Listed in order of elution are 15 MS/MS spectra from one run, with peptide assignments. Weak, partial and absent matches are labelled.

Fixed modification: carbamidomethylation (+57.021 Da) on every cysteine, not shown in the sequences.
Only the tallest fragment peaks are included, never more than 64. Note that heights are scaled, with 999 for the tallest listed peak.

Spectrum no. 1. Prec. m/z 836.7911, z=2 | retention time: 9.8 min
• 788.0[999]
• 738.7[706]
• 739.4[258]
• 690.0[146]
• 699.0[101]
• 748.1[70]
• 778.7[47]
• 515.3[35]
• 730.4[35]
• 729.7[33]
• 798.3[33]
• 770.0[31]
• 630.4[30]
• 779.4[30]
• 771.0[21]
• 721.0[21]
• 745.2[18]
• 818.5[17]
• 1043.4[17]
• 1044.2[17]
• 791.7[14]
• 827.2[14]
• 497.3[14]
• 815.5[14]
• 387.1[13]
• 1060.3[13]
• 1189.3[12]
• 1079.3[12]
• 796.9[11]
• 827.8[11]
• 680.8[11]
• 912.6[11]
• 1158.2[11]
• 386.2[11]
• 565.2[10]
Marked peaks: 515.3 y5, 630.4 y6 +D, 1060.3 b9-H3PO4, 788.0 precursor-H3PO4(2+)
Best match: ARKAS[Phospho]S[Phospho]S[Phospho]DDEGGPR
Match probability: 80%

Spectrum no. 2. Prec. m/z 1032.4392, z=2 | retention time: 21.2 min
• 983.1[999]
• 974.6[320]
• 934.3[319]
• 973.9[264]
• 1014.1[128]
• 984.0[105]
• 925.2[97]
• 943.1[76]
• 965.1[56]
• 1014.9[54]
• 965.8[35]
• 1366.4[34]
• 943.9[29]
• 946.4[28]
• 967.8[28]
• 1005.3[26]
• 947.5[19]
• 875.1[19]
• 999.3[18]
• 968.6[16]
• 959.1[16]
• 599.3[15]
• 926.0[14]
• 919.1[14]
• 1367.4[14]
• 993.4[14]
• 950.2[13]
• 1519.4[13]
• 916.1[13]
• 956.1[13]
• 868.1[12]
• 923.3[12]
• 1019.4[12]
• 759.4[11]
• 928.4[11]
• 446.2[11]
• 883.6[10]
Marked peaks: 446.2 y4, 946.4 y9, 1366.4 y12 +PRS[Phospho], 967.8 y17(2+), 599.3 b6-H3PO4, 1019.4 b9-H3PO4, 983.1 precursor-H3PO4(2+), 947.5 y9 iso1, 1367.4 y12 iso1
Best match: KAENSS[Phospho]PRS[Phospho]PSSQTPSSR as its M+1 isotope
Match probability: 60%
Close rivals: KAENS[Phospho]SPRS[Phospho]PSSQTPSSR as its M+1 isotope - 15%
Too few site-determining ions to place the modification firmly.

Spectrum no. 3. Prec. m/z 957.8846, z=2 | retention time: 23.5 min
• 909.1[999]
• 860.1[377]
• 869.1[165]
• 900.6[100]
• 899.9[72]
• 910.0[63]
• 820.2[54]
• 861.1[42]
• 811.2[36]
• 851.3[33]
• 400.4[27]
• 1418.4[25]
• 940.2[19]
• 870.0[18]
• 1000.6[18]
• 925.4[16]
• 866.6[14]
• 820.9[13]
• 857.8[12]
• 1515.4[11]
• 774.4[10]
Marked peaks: 400.4 y3 +KPR, 774.4 y6 +MKD, 909.1 precursor-H3PO4(2+)
Best match: LSRS[Phospho]GS[Phospho]S[Phospho]PEMKDKPR
Match probability: 30%
Close rivals: LS[Phospho]RS[Phospho]GSS[Phospho]PEMKDKPR - 15%; LS[Phospho]RSGS[Phospho]S[Phospho]PEMKDKPR - 10%
Too few site-determining ions to place the modification firmly.

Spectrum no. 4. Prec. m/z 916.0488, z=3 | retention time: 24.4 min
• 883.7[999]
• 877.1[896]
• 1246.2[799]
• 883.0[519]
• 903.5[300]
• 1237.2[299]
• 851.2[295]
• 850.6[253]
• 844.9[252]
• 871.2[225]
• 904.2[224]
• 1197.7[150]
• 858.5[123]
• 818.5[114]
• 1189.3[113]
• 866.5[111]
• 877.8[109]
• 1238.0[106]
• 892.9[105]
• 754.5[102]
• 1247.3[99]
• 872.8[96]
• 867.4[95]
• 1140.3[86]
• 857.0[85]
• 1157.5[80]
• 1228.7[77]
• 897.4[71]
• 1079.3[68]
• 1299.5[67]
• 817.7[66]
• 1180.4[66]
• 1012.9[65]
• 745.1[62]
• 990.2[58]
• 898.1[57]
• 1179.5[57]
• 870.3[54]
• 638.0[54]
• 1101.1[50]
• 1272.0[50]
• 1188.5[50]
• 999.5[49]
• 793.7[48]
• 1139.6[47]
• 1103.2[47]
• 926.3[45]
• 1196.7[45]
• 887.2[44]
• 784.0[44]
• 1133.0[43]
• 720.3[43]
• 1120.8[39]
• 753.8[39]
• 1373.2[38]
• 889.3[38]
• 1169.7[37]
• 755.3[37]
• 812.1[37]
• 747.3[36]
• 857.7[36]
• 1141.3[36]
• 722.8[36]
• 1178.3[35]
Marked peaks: -
Best match: no peptide assigned

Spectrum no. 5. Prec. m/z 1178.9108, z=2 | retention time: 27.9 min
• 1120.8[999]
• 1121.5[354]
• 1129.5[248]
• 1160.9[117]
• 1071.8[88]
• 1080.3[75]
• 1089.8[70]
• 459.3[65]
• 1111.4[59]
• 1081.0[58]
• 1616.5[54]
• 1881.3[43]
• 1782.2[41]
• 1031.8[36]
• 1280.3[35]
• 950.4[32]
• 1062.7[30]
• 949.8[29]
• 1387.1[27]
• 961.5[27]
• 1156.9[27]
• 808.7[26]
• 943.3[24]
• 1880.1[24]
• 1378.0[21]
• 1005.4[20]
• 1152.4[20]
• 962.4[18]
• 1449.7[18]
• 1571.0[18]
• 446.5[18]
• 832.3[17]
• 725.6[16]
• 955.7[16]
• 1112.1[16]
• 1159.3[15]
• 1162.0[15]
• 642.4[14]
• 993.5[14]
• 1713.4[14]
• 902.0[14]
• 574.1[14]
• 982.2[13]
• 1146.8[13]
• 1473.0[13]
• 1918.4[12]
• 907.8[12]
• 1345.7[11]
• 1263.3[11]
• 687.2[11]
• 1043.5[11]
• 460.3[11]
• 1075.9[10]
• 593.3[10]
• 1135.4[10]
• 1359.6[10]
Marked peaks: 459.3 y4, 961.5 y8, 1616.5 y13, 808.7 y13(2+), 949.8 y15(2+) +S[Phospho]D, 1280.3 b10, 1782.2 b14, 943.3 y8-H2O, 1129.5 precursor-H3PO4(2+), 460.3 y4 iso1, 962.4 y8 iso1
Best match: QEAES[Phospho]DS[Phospho]EDEDEEEDVGKR as its M+1 isotope
Match probability: 85%
Elemental formula: C84H132N24O51P2 | Intensity explained: 19% | Protein: Isoform 2 of Protein MAK16 homolog (Mak16, Q8BGS0-2) | Stretches of unproven order: Q1-E4, S5-D6, S7-E10, V16-R19

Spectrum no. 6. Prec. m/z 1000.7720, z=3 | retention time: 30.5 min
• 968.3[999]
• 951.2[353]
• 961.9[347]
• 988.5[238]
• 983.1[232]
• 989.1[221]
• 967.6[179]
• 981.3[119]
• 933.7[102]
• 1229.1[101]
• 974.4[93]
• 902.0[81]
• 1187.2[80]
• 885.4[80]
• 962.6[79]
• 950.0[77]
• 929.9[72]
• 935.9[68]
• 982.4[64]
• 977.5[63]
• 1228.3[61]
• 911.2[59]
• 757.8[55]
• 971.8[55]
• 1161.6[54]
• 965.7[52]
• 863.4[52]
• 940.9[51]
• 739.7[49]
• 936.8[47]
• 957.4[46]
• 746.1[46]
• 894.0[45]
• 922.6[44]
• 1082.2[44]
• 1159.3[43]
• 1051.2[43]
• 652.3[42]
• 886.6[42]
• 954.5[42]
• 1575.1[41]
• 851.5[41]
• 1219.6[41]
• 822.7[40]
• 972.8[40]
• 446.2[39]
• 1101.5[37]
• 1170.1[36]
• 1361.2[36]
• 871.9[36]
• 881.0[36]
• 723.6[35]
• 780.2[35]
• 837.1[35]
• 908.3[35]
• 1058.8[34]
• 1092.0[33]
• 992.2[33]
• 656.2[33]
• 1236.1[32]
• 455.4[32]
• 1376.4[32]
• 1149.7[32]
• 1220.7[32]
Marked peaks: 446.2 y4, 1101.5 y20(2+), 1170.1 y21(2+) +H, 933.7 y25(3+), 885.4 b8, 1082.2 b20(2+), 652.3 y6-H3PO4, 886.6 b8 iso1
Best match: LSQNSMHSSPASSNYQQTTISHS[Phospho]PSSR as its M+1 isotope
Match probability: 40%
Close rivals: LSQNSMHSS[Phospho]PASSNYQQTTISHSPSSR as its M+1 isotope - 35%
Too few site-determining ions to place the modification firmly.

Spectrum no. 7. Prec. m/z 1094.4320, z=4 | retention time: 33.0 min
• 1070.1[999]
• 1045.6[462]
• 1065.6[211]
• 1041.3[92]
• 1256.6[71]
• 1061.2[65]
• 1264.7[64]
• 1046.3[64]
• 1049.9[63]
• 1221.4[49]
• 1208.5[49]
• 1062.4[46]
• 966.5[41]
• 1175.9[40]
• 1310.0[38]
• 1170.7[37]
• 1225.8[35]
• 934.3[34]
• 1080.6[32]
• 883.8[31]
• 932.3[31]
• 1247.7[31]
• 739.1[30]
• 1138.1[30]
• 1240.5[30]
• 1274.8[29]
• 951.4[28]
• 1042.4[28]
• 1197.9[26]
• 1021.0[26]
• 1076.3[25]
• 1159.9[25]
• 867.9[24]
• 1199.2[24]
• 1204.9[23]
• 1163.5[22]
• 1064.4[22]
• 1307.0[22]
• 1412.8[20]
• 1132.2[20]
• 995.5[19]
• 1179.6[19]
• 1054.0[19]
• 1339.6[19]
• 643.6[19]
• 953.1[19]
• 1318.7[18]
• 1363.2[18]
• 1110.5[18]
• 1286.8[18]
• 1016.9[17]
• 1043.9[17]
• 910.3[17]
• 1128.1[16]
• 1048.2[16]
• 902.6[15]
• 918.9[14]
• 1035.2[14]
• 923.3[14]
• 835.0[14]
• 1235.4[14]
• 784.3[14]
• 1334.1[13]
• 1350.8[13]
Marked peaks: -
Best match: unassigned

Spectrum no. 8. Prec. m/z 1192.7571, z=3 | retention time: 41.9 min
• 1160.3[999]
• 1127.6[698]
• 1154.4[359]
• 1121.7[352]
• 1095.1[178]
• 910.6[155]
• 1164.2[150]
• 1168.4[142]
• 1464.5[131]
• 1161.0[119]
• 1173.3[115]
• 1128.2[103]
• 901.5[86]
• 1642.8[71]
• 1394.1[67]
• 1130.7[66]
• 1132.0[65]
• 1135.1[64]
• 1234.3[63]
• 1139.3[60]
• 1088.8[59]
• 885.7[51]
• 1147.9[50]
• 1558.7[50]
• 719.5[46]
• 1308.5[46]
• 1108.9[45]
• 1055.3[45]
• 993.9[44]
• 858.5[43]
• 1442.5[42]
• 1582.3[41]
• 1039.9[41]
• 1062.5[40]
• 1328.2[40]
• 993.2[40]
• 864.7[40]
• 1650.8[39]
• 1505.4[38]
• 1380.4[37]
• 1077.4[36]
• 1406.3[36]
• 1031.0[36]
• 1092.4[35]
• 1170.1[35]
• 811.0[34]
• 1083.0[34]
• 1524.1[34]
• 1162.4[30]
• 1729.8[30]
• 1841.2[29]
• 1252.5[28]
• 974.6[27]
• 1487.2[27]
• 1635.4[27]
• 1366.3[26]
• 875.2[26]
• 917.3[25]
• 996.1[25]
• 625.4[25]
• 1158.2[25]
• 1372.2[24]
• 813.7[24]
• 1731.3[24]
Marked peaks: 1121.7 y11, 625.4 y12(2+) +K, 811.0 y15(2+) +EEL, 875.2 y16(2+) +Q, 910.6 y17(2+) +A, 1168.4 y21(2+), 1164.2 b19(2+), 901.5 y17-H2O(2+), 1095.1 y20-H2O(2+), 1464.5 b25(2+) or y26(2+), 1160.3 precursor-H3PO4(3+)
Best match: AES[Phospho]S[Phospho]DS[Phospho]GAES[Phospho]EEEEAQEELKGAEQSGSDDKK
Match probability: 80%

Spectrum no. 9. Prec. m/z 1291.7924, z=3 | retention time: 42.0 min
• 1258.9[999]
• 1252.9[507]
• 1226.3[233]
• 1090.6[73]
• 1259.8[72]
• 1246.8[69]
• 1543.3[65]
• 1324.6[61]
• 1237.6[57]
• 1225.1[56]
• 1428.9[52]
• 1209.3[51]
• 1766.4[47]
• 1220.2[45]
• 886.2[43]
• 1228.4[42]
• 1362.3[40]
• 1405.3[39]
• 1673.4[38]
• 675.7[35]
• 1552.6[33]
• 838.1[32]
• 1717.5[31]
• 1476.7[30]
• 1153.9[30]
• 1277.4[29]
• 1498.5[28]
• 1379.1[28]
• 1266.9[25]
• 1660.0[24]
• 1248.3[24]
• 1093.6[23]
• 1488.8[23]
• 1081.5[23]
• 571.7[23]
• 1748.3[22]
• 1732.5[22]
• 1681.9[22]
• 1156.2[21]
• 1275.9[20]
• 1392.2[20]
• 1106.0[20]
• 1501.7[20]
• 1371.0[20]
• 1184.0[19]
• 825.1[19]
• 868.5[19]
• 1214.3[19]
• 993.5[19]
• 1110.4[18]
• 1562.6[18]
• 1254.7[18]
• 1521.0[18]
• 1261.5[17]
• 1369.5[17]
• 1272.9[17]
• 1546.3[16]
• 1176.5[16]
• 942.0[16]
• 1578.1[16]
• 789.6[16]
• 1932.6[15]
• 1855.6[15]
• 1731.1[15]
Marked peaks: 1081.5 y9, 1673.4 y29(2+), 1660.0 b29(2+), 1717.5 b30(2+) +D, 1275.9 b23-H3PO4(2+), 1488.8 b27-H3PO4(2+)
Best match: GNLKDFIN[Deamidated]DDDDEEEGEEDEGS[Phospho]DSGDS[Phospho]EDDVGHK
Match probability: 50%
Close rivals: GNLKDFINDDDDEEEGEEDEGS[Phospho]DSGDS[Phospho]EDDVGHK as its M+1 isotope - 10%; GNLKDFINDDDDEEEGEEDEGS[Phospho]DS[Phospho]GDSEDDVGHK as its M+1 isotope - 10%; GN[Deamidated]LKDFINDDDDEEEGEEDEGS[Phospho]DSGDS[Phospho]EDDVGHK - 10%
Protein: Transcription elongation factor SPT6 (Supt6h, Q62383)

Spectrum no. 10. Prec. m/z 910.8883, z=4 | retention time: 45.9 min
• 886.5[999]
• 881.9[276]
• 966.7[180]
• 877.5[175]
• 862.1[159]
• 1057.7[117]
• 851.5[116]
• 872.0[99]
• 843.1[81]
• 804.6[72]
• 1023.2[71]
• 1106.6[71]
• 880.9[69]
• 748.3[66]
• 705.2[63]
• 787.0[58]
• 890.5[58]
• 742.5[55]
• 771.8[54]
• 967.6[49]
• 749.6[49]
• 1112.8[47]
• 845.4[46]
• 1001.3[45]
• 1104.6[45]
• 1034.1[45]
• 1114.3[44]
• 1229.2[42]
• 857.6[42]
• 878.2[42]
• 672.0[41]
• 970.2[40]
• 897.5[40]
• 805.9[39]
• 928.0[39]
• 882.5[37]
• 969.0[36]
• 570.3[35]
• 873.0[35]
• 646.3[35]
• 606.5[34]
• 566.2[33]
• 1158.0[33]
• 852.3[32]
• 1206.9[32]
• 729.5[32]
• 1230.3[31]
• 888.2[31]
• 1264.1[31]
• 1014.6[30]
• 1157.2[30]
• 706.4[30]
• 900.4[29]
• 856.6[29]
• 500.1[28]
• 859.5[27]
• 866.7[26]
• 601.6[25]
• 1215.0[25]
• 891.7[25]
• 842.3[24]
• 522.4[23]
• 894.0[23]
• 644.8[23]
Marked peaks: 570.3 y5, 877.5 y8 +AVH, 851.5 y15(2+), 966.7 y17(2+) +DD, 1106.6 y19(2+) +S[Phospho]L, 872.0 b7, 1001.3 b8 +E, 1114.3 b9 +L, 1057.7 y19-H3PO4(2+), 646.3 b6-H3PO4, 566.2 b10-H3PO4(2+), 886.5 precursor-H3PO4(4+), 873.0 b7 iso1
Best match: RGTFS[Phospho]DQELDAQS[Phospho]LDDEDDSLQHAVHPALNR as its M+1 isotope
Match probability: 50%
Close rivals: RGTFS[Phospho]DQELDAQ[Deamidated]S[Phospho]LDDEDDSLQHAVHPALNR - 25%; RGT[Phospho]FSDQELDAQS[Phospho]LDDEDDSLQHAVHPALNR as its M+1 isotope - 20%
Protein: SLAIN motif-containing protein 2 (Slain2, Q8CI08)

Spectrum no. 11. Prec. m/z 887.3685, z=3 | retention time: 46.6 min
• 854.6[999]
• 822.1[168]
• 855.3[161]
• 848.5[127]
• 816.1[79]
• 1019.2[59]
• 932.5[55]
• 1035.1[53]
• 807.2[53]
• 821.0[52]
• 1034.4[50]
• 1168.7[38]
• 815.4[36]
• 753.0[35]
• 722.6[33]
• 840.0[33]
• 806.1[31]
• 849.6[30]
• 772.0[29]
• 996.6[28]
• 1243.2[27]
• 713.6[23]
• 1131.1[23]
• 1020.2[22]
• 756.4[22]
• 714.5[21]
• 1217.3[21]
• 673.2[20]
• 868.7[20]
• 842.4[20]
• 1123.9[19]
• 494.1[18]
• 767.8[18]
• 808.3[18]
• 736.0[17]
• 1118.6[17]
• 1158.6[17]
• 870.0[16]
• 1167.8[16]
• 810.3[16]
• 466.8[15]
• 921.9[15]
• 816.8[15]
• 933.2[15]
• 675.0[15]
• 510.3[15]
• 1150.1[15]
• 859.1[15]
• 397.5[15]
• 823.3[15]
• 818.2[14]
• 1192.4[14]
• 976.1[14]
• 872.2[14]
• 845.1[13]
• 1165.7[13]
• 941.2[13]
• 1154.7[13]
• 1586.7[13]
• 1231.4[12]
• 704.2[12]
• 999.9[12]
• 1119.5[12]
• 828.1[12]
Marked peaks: 932.5 y7, 1019.2 y8 +S, 753.0 y12(2+), 1034.4 y17(2+), 1168.7 y19(2+) +TS[Phospho], 821.0 b13(2+), 1131.1 b18(2+), 722.6 b12-H3PO4(2+), 772.0 b13-H3PO4(2+), 815.4 b14-H3PO4(2+), 855.3 b14-H2O(2+), 854.6 precursor-H3PO4(3+), 1020.2 y8 iso1
Best match: RS[Phospho]TS[Phospho]PHDVDLCLVSPCEFSHR as its M+1 isotope
Match probability: 80%
Close rivals: RST[Phospho]S[Phospho]PHDVDLCLVSPCEFSHR as its M+1 isotope - 10%; RS[Phospho]T[Phospho]SPHDVDLCLVSPCEFSHR as its M+1 isotope - 5%
Too few site-determining ions to place the modification firmly.
Protein: Microtubule-associated protein 1S (Map1s, Q8C052)

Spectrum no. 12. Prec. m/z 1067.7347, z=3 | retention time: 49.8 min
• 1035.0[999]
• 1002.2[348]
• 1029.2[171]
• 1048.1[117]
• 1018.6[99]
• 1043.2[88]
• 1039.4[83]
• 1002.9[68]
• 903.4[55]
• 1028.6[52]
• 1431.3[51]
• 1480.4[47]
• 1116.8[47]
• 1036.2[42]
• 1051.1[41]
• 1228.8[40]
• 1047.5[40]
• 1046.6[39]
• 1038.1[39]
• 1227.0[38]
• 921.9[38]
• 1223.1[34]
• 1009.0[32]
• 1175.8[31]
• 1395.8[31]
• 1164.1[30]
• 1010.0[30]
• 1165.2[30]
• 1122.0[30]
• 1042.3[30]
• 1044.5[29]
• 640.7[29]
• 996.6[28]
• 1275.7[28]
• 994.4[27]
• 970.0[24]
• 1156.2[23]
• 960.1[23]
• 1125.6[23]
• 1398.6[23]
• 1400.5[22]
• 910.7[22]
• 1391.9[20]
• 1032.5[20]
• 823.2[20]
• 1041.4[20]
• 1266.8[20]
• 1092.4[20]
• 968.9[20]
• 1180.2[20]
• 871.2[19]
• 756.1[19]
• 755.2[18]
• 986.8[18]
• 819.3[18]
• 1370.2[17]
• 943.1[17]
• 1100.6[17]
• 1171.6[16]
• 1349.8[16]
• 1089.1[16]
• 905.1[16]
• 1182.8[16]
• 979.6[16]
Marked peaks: 903.4 y14(2+), 1398.6 y22(2+), 1395.8 b11, 1002.2 y16-H3PO4(2+), 1043.2 y16-NH3(2+), 970.0 b16-H3PO4(2+), 1400.5 b23-H3PO4(2+), 1018.6 b16(2+) or b24(3+), 1035.0 precursor-H3PO4(3+)
Best match: IKYFGFDDLS[Phospho]ES[Phospho]EDDDDDDCQVERK as its M+1 isotope
Match probability: 98%
Elemental formula: C127H188N32O59P2S | Intensity explained: 48% | Protein: Wings apart-like protein homolog (Wapl, Q65Z40) | Stretches of unproven order: I1-Y3, F4-E11, S12-K25

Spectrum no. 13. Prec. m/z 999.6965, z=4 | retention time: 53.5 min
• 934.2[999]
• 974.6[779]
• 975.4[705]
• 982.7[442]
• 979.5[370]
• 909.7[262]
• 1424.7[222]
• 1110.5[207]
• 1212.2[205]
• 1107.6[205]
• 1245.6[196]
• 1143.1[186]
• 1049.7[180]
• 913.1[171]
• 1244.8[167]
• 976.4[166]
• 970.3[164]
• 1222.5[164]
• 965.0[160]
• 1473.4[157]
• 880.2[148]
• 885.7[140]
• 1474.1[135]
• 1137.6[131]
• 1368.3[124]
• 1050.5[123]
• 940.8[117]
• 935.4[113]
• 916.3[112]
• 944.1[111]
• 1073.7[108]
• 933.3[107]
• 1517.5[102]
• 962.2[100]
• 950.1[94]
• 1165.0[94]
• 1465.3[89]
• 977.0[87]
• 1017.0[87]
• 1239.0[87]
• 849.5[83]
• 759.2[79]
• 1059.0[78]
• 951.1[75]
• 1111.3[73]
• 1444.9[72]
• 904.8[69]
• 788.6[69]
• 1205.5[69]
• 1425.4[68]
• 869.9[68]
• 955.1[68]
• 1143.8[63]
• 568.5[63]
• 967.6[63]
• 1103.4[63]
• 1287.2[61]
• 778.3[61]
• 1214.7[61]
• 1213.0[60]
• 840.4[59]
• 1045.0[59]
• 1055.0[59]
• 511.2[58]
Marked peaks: 916.3 y17(2+), 1107.6 y20(2+) +SS[Phospho]Q, 1165.0 y21(2+) +D, 1222.5 y22(2+) +D, 1287.2 y23(2+) +E, 1368.3 y24(2+) +Y, 982.7 y26(3+) +PI, 1517.5 y27(2+) +S, 568.5 b4, 778.3 b6 +PL, 849.5 b7 +A, 1049.7 b9 +LS, 1103.4 y11-H3PO4, 1055.0 y19-H2O(2+), 1424.7 y26-H3PO4(2+), 979.5 y27-H3PO4(3+), 1205.5 b21-H3PO4(2+), 1050.5 b9 iso1
Best match: YKIYPLALSPIYEDDSS[Phospho]QEDVLSSEVS[Phospho]PGHHGSSK as its M+1 isotope
Match probability: 20%
Close rivals: YKIYPLALSPIYEDDS[Phospho]SQEDVLSSEVS[Phospho]PGHHGSSK as its M+1 isotope - 10%; YKIYPLALSPIYEDDSS[Phospho]QEDVLSSEVSPGHHGSS[Phospho]K as its M+1 isotope - 5%; YKIYPLALSPIYEDDSS[Phospho]QEDVLSSEVSPGHHGS[Phospho]SK as its M+1 isotope - 5%
Too few site-determining ions to place the modification firmly.

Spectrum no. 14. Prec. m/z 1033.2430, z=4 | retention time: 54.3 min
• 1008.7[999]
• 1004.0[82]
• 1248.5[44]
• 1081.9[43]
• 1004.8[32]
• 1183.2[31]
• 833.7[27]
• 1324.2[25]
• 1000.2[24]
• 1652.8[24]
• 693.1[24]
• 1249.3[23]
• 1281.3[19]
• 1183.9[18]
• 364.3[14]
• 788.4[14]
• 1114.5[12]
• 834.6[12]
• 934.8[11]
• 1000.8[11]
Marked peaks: 693.1 y13(2+), 788.4 b8, 1183.2 b21(2+), 833.7 y16-H3PO4(2+), 1081.9 y29-H3PO4(3+), 1248.5 b35-H3PO4(3+), 1008.7 precursor-H3PO4(4+)
Best match: SGFARPGDLEFEDFSQVINRVPS[Phospho]DSSLGTPDGRPELR as its M+2 isotope
Match probability: 20%
Close rivals: SGFARPGDLEFEDFSQVINRVPSDSSLGT[Phospho]PDGRPELR as its M+2 isotope - 10%; SGFARPGDLEFEDFSQVIN[Deamidated]RVPS[Phospho]DSSLGTPDGRPELR as its M+1 isotope - 5%; SGFARPGDLEFEDFSQVINRVPSDS[Phospho]SLGTPDGRPELR as its M+2 isotope - 5%

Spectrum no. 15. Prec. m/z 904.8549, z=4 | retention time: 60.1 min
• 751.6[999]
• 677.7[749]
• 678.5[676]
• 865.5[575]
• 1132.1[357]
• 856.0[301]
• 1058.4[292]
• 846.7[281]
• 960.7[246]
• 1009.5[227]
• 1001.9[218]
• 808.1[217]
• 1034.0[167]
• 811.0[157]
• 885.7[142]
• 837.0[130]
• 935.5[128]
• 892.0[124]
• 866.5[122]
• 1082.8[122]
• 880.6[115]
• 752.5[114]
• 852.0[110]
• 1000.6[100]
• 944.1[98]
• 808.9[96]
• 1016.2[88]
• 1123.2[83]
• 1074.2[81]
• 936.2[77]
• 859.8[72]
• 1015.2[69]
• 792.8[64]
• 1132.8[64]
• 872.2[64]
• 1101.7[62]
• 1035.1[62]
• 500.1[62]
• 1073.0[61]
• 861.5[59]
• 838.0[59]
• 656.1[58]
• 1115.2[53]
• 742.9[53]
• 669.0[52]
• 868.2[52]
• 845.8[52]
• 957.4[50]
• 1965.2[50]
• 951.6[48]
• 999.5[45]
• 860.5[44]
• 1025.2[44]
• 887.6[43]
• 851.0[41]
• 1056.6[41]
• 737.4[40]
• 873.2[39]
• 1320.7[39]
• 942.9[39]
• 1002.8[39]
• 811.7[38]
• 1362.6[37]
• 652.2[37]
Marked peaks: 999.5 y8, 677.7 y11(2+) +PEE, 751.6 y12(2+) +F, 808.1 y13(2+) +L, 865.5 y14(2+) +D, 957.4 y16(2+) +LA, 1015.2 y17(2+) +D, 737.4 b12(2+), 944.1 b16(2+), 1001.9 b17(2+) +D, 1058.4 b18(2+) +L, 1132.1 b19(2+) +F, 892.0 y15-H2O(2+), 859.8 b15-H3PO4(2+), 935.5 b16-H2O(2+), 1009.5 b18-H3PO4(2+), 1082.8 b19-H3PO4(2+), 880.6 precursor-H3PO4(4+)
Best match: GKGNVET[Phospho]S[Phospho]S[Phospho]EDEDDLADLFPEEPGFEHAWR
Match probability: 75%

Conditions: Sampled organism(s): Mus musculus. Experimental condition: run type: fraction series; material: testis; extract: phosphopeptides, SCX-IMAC enrichment; fraction: 12. Digestion enzyme: trypsin. Acquisition details: instrument LTQ Orbitrap, fragmentation CID. Fragment m/z values are accurate only to about 0.5.